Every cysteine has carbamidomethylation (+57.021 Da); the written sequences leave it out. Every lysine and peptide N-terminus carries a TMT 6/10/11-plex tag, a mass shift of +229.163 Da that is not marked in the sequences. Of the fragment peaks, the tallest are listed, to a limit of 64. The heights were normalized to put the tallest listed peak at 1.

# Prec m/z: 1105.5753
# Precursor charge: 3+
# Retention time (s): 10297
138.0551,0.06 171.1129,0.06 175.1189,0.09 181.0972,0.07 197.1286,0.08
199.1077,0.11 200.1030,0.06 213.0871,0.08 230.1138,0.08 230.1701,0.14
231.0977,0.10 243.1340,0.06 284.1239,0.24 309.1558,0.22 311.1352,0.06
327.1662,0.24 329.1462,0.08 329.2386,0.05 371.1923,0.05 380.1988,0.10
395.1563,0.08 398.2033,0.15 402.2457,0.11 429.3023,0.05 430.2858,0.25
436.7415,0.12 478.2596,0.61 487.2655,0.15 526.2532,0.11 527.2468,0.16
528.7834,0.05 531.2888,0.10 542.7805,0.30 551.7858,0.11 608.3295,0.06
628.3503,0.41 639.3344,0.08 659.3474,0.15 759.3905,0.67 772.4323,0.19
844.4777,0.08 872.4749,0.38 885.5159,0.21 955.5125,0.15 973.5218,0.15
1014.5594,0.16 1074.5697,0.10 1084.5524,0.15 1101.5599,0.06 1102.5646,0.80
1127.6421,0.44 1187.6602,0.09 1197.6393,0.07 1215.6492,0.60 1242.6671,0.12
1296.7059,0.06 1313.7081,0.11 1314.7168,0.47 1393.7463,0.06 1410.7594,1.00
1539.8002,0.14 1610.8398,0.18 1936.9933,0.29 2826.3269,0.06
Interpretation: VMSEM(+15.99)LTELVPTQAEPADLELLQELNR
Probability correct: 75%
Competing matches: VM(+15.99)SEMLTELVPTQAEPADLELLQELNR - 20%
Protein match: Target of Myb1 membrane trafficking protein (TOM1, O60784) | Taxon: Homo sapiens
Peak annotations (top candidate): y1 (175.1189), intact tag (230.1701), internal PAD (284.1239), internal PTQ-18 (309.1558), internal QAE-18 (311.1352), internal PTQ (327.1662), internal QAE (329.1462), b1 (329.2386), internal LQE (371.1923), internal PTQA (398.2033), y3 (402.2457), internal PADLE (526.2532), internal PTQAE (527.2468), y4 (531.2888), internal PADLEL (639.3344), y5 (659.3474), b5-64 (759.3905), y6 (772.4323), b6-64 (872.4749), y7 (885.5159), b7-64 (973.5218), y8 (1014.5594), b8-64 (1102.5646), y9 (1127.6421), b9-64 (1215.6492), y10 (1242.6671), y11 (1313.7081), b10-64 (1314.7168), y12 (1410.7594), y13 (1539.8002), y14 (1610.8398), y17 (1936.9933)

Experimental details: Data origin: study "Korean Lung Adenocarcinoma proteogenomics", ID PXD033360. The sample derives from Homo sapiens. Recorded for this sample: material: lung tissue; clinical group: never-smoker lung adenocarcinoma without EGFR or ALK alteration; extract: tryptic peptides, high-pH reversed-phase fraction, global proteome; fraction: 10. Enzyme used for proteolysis: trypsin. MS2 spectra: HCD, acquired on Q Exactive.